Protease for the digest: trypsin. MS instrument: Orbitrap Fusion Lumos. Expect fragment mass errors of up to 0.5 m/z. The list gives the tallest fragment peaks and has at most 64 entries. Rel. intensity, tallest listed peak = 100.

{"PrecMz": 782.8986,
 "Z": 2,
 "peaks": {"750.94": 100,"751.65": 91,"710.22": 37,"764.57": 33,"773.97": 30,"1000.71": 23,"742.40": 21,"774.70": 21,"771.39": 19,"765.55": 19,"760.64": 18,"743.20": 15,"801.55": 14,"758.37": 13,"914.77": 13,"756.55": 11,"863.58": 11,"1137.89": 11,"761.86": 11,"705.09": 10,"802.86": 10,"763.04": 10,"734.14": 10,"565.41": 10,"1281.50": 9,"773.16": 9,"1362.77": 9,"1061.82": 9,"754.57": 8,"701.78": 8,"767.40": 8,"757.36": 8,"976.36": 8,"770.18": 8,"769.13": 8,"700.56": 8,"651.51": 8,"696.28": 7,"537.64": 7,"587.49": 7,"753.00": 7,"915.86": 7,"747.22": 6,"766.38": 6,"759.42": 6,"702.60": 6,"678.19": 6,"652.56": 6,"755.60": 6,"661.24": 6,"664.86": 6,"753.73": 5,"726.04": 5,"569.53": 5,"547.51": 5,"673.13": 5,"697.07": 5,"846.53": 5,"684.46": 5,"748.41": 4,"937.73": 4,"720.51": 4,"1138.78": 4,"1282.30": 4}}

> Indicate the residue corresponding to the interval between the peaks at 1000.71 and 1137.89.
That is a gap of 137.18, so it matches histidine (H) (residue mass 137.06).

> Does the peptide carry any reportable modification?
Yes, it bears oxidation on M10.

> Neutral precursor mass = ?
The neutral mass is 1563.783 Da, from (m/z − 1.00728) × 2.

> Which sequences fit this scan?
GVSLAHHVLM[Oxidation]NQDK
Confidence: 0.99
Alternatives: none found

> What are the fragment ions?
a6 = 537.64, b6-H2O = 547.51, b6 = 565.41, y9++ = 569.53, y5 = 651.51, b7-H2O = 684.46, y12++ = 705.09, b13++ = 710.22, y13++ = 754.57, y6 = 764.57, y6 iso1 = 765.55, prec-H2O++ = 773.97, b8 = 801.55, y7-NH3 = 846.53, y7 = 863.58, b9 = 914.77, b9 iso1 = 915.86, y8 = 1000.71, b10 = 1061.82, y9 = 1137.89, y9 iso1 = 1138.78

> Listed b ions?
b6, b8, b9, b10 and b13.

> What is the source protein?
Caffeic acid O-methyltransferase (COMT1-2, D8QX33), residues 111 to 124 (not unique: other genes encoding it, 1).

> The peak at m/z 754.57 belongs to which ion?
The peak at m/z 754.57 belongs to y13++, i.e. the last 13 residues (VSLAHHVLMNQDK), charge 2+.

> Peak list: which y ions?
y5, y6, y7, y8, y9, y12 and y13.